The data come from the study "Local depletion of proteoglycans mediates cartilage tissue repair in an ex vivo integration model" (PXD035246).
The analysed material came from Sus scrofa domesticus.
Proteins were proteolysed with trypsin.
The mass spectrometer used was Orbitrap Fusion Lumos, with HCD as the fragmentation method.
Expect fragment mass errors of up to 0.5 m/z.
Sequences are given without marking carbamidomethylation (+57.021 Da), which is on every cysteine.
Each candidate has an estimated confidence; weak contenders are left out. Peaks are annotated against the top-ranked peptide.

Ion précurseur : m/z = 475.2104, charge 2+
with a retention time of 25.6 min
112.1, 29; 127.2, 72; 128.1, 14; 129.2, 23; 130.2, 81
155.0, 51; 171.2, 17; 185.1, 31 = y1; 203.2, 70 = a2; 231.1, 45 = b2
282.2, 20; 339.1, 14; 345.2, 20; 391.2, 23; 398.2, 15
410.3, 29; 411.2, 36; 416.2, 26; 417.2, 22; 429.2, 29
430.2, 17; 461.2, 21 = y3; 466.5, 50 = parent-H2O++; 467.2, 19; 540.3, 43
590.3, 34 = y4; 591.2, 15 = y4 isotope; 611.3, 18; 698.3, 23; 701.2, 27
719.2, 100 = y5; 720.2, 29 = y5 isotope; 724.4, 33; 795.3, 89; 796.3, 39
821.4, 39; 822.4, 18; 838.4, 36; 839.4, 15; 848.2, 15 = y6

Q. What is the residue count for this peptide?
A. It contains 7 residues.

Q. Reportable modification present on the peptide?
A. Yes, this peptide has a heavy SILAC label on R7.

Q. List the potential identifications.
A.
1. TEEEFER[Label:13C(6)15N(4)], 99%

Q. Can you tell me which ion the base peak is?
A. The signal at m/z 719.2 corresponds to y5, namely the last 5 residues (EEFER), charge 1+.

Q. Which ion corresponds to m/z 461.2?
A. The ion y3 gives the peak at m/z 461.2; it corresponds to the last 3 residues (FER), charge 1+.